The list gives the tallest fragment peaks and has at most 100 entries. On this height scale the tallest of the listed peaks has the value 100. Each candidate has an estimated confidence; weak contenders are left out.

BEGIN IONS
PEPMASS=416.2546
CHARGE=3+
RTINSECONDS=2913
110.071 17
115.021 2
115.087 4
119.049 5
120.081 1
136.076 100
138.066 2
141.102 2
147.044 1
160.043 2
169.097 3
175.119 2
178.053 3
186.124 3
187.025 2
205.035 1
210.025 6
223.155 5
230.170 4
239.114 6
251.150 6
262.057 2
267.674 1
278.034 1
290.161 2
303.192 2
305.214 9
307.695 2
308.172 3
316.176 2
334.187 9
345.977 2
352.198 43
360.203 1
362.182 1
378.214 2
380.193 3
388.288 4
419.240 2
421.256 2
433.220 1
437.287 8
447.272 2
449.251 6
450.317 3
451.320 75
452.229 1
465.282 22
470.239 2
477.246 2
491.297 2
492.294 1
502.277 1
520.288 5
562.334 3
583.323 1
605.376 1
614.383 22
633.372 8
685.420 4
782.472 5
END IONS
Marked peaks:
y1 +K[TMTpro]	451.32
y2 +Y	614.38
y2^2	307.70
y3 +A	685.42
y4 +P	782.47
b3 +LTH	352.20
b4 +I	465.28
b5 +P	562.33
b6 +A	633.37
b3-H2O	334.19
b4-H2O	447.27
a4	437.29
a6	605.38
int(PA-CO)	141.10
int(PA)	169.10
int(HI-CO)	223.16
int(TH)	239.11
int(HI)	251.15
int(HIPA)	419.24
int(THIP)	449.25
immonium H	110.07
immonium Y	136.08
whole tag	305.21
Assignment: LTHIPAYK[TMTpro] (confidence 95%)
Error: +1.1 ppm; Explained intensity: 80%; Cleavages seen: 5 of 7; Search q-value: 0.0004; Protein match: Protein zer-1 homolog (Zer1, Q80ZJ6); Species: Mus musculus

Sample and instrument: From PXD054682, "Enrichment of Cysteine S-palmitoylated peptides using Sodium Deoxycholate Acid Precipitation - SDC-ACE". The study covers Acyrthosiphon pisum and Mus musculus. Carbonate membrane enrichment, NEM blocking of free cysteines, Lys-C/trypsin digestion, TMTpro labelling, SDC acid precipitation, DTT de-palmitoylation and iodoacetamide alkylation, high-pH RP fractionation into 20 fractions; nanoLC C18, Orbitrap Exploris 480, HCD. Protease used: trypsin. Fragmentation type: HCD.